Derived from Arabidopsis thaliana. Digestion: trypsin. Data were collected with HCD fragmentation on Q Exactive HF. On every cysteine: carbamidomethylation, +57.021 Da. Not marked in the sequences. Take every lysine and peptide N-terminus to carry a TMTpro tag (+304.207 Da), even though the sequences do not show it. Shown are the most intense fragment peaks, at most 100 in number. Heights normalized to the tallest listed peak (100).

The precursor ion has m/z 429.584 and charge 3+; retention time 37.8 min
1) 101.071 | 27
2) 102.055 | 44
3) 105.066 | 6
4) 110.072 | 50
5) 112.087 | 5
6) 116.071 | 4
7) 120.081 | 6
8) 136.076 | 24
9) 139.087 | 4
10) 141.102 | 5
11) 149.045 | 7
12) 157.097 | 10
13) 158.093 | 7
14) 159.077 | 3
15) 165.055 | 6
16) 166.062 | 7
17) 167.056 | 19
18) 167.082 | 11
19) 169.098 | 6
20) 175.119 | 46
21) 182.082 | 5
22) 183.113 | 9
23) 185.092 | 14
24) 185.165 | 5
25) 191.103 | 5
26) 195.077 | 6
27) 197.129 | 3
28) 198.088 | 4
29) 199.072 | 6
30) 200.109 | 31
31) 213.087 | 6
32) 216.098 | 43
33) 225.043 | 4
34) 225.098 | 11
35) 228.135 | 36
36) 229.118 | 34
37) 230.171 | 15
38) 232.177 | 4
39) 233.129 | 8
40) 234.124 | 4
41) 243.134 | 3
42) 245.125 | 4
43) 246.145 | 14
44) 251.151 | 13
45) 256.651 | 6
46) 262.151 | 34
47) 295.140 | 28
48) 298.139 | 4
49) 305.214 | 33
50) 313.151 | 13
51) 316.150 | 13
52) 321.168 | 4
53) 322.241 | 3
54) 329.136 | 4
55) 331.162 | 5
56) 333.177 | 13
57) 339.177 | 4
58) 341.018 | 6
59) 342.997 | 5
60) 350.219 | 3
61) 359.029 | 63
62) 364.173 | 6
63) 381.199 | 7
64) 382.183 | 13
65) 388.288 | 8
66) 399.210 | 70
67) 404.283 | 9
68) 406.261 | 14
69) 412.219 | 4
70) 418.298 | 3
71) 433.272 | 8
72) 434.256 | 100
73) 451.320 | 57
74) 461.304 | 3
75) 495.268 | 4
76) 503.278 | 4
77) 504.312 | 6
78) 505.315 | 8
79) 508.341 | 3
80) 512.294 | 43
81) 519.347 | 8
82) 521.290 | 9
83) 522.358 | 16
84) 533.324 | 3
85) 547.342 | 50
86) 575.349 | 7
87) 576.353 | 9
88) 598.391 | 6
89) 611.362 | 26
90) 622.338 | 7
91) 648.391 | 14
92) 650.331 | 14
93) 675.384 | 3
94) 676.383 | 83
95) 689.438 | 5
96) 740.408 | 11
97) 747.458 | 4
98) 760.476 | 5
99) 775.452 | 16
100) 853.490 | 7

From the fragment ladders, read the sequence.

The precursor, m/z 429.584 with charge state 3+, has neutral mass 1285.730 Da.

Here is the y series, read from the C-terminus and starting from water plus a proton (19.018):
y1 175.119: +156.101 = R
y2 262.151: +87.032 = S
y3 399.210: +137.059 = H
y4 512.294: +113.084 = L/I
y5 611.362: +99.068 = V
y6 740.408: +129.046 = E
y7 853.490: +113.082 = L/I
The whole peptide (MH+) lies 433.25 above the last y ion, matching E with the terminal +304.21

b ions, from the N-terminus, starting at a proton (1.007):
b1 434.256: +433.249 = E with the terminal +304.21
b2 547.342: +113.086 = L/I
b3 676.383: +129.041 = E
b4 775.452: +99.069 = V

Answer: the peptide is ELEVIHSR, with calculated mass 1285.731 Da. The steps do not tell L from I, so the letters chosen there are not shown by the ladders.

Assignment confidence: confident
Ion assignments: y1 (175.119); y2 (262.151); y3 (399.210); y3++ (200.109); y4 (512.294); y4++ (256.651); y5 (611.362); y6 (740.408); y7 (853.490); b1 (434.256); b2 (547.342); b3 (676.383); b4 (775.452); y1-NH3 (158.093); y2-NH3 (245.125); y3-H2O (381.199); y3-NH3 (382.183); y3-H2O++ (191.103); y4-NH3 (495.268); a1 (406.261); a2 (519.347); a3 (648.391); a4 (747.458); HS internal (225.098); EV internal (229.118); LE internal (243.134); IH internal (251.151); VIH internal (350.219); imm(E) (102.055); imm(H) (110.072); imm(R-NH3) (112.087); cleaved tag (305.214)